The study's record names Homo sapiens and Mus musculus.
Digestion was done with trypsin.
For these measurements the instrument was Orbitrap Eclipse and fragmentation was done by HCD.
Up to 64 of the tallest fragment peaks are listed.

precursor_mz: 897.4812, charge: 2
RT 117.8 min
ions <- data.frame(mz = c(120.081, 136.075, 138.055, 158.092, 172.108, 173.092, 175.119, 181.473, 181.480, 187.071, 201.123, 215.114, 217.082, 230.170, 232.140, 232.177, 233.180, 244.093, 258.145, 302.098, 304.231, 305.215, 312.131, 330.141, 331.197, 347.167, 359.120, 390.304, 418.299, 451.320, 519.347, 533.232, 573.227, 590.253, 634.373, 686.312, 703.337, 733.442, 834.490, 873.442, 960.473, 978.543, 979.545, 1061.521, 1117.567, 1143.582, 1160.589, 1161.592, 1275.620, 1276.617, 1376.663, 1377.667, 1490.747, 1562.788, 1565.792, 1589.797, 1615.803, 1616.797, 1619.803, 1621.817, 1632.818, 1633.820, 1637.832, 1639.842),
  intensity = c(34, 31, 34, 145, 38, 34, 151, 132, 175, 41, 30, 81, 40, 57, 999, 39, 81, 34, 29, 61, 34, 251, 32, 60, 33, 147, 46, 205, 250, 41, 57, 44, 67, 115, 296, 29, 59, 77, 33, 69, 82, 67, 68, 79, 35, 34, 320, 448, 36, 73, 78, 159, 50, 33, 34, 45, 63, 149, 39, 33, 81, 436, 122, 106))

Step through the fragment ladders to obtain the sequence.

Charge 2+ and m/z 897.4812 put the neutral mass of the precursor at 1792.948 Da.

For the y series, read from the C-terminus and start from water plus a proton (19.018):
y1 175.119: +156.101 = R
y2 232.140: +57.021 = G
y3 347.167: +115.027 = D
y? 533.232: +186.065 = a gap that could be W, or A + D, or E + G
y? 590.253: +57.021 = G
y? 703.337: +113.084 = L/I
y? 873.442: +170.105 = a gap that could be A + V, or G + L/I
y? 960.473: +87.031 = S
y? 1061.521: +101.048 = T
y? 1160.589: +99.068 = V
y? 1275.620: +115.031 = D
y? 1376.663: +101.043 = T
Beyond the last y ion, up to the whole peptide (MH+): 417.29 = L/I with the terminal +304.21

The b ions, taken from the N-terminus, build up from a proton (1.007):
b1 418.299: +417.292 = L/I with the terminal +304.21
b2 519.347: +101.048 = T
b3 634.373: +115.026 = D
b4 733.442: +99.069 = V
b5 834.490: +101.048 = T
b7 978.543: +144.053 = a gap that could be G + S

From b 978.543, y 873.442 and the neutral mass: 57.02 = G
From b 978.543, y 703.337 and the neutral mass: 113.08 = L/I

Together the steps give [+304.2071]-LTDVTSGLLG(186.065 Da)DGR, with each open stretch written as its mass. Mass does not tell L from I, so L stands for either.

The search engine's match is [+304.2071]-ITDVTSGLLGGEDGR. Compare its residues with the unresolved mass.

186.065 Da is GE, whose residues add up to 186.064.
The peptide's calculated mass is 1792.949 Da.

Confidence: 0.99
Fragment annotation: y1-NH3 158.09; y1 175.12; internal-GE 187.07; internal-VT 201.12; y2-NH3 215.11; internal-TD 217.08; y2 232.14; internal-GGE 244.09; internal-SGL 258.15; internal-GED 302.10; whole tag 305.22; y3-NH3 330.14; y3 347.17; internal-GGED 359.12; a1 390.30; b1 418.30; b2 519.35; y5 533.23; y6-NH3 573.23; y6 590.25; b3 634.37; y7-NH3 686.31; y7 703.34; b4 733.44; b5 834.49; y9 873.44; y10 960.47; b7 978.54; b7 isotope 979.55; y11 1061.52; y12 1160.59; y12 isotope 1161.59; y13 1275.62; y14 1376.66